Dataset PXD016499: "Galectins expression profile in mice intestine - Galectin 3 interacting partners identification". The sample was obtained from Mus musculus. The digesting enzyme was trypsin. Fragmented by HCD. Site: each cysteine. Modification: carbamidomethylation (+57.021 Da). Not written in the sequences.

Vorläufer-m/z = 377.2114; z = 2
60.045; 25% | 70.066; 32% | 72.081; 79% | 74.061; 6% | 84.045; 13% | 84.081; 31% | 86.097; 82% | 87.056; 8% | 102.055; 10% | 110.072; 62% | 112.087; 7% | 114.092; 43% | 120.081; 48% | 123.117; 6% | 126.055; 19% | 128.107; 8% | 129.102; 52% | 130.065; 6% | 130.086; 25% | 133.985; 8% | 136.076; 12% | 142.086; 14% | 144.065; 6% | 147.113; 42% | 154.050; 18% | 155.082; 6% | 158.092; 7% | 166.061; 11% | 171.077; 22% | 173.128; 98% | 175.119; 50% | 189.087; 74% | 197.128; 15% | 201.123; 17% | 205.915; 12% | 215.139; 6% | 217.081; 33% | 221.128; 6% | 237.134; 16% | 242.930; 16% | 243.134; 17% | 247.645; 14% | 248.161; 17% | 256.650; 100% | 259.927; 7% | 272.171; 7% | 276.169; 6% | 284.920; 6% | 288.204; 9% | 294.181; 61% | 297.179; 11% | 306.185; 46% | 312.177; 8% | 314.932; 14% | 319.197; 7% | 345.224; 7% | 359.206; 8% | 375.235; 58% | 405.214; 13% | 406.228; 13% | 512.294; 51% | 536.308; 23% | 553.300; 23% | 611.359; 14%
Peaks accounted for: 60.045 a1, 74.061 imm(T), 84.081 imm(K-17), 86.097 imm(L/I), 120.081 imm(F), 129.102 y1-18, 130.086 y1-17, 147.113 y1, 173.128 a2, 201.123 b2, 248.161 y2, 319.197 y3, 406.228 y4, 553.300 y5
Best hit: SLFSATK 98%
Modified residues: none; Molecular formula: C34H56N8O11; Matched intensity: 31%; Backbone bonds with an ion: 5 of 6; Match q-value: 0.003; From protein: Trafficking protein particle complex 8 (Trappc8, A0A286YCX6); Protein positions: 384-390; Organism: Mus musculus; Residues whose order the peaks leave open: S1-L2